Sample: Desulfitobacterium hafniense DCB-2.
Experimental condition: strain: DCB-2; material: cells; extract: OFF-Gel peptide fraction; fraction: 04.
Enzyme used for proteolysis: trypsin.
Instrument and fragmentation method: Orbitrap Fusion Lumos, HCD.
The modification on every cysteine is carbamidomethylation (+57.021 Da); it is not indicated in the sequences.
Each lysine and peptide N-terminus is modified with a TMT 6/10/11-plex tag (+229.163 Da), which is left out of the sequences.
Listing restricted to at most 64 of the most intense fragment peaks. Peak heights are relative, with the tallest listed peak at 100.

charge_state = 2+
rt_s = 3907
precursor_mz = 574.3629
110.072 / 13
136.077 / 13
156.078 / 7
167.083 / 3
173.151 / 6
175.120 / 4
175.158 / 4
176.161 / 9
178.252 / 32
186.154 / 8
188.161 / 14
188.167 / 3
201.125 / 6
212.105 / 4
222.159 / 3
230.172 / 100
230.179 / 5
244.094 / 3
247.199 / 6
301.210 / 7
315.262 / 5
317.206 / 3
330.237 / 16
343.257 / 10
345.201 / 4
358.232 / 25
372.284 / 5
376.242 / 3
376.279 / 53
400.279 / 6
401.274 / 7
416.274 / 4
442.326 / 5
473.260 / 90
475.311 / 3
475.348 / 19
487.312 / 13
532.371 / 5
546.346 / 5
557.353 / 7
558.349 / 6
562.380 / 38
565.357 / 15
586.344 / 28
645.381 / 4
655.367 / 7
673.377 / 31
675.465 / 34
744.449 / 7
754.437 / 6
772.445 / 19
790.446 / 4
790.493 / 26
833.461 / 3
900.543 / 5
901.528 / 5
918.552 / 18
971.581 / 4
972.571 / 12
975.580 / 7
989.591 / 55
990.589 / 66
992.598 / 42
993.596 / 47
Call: GADLSVK
Probability correct: 60%
Close rivals: GADSLVK, 5%
The peaks leave doubt about the order of one residue pair.
Measured neutral mass: 1146.711 Da
Ion assignments for the leading candidate: 230.17: cleaved tag | 473.26: b3 | 376.28: y1 | 562.38: y3 | 675.47: y4 | 673.38: b5 | 586.34: b4 | 790.49: y5 | 358.23: b2 | 772.45: b6 | 475.35: y2 | 330.24: a2 | 565.36: prec-H2O++ | 655.37: b5-H2O | 744.45: a6 | 558.35: a4 | 754.44: b6-H2O | 645.38: a5